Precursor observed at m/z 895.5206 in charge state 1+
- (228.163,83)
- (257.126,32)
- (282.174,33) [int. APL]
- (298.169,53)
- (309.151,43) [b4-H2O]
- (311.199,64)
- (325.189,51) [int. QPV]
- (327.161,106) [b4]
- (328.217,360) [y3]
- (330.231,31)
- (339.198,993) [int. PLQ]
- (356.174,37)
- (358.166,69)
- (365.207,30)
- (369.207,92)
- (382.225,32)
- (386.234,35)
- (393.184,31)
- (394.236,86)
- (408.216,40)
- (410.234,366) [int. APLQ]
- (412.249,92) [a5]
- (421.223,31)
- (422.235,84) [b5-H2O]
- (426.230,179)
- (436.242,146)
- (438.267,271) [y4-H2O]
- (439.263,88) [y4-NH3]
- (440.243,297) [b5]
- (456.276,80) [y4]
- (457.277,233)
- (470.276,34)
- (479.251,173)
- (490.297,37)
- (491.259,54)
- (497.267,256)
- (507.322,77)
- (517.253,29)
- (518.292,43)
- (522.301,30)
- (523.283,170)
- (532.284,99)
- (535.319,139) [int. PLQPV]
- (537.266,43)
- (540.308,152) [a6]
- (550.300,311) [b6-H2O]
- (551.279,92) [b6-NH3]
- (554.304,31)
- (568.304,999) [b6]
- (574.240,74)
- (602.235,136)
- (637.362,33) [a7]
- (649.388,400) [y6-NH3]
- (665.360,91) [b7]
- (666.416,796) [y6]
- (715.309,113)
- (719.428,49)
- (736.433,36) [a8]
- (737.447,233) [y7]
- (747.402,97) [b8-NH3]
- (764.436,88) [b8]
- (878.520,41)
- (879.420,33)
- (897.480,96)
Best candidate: SAAPLQPVL
Confidence in the match: 0.99
Next best: -
Modified residues: none; Formula: C41H70N10O12; Calculated monoisotopic mass: 894.5175 Da; Intensity explained: 68%; Bond coverage: 7 of 8; Organism: Homo sapiens; Order taken from the database: S1-A2

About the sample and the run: Species sampled: Homo sapiens. Experimental condition: material: pleural effusion cells; clinical group: epithelioid malignant pleural mesothelioma; extract: HLA class I peptides (W6/32 immunoprecipitation). No digest: the peptides were measured without adding a protease. The mass spectrometer was Bruker Daltonics timsTOF series.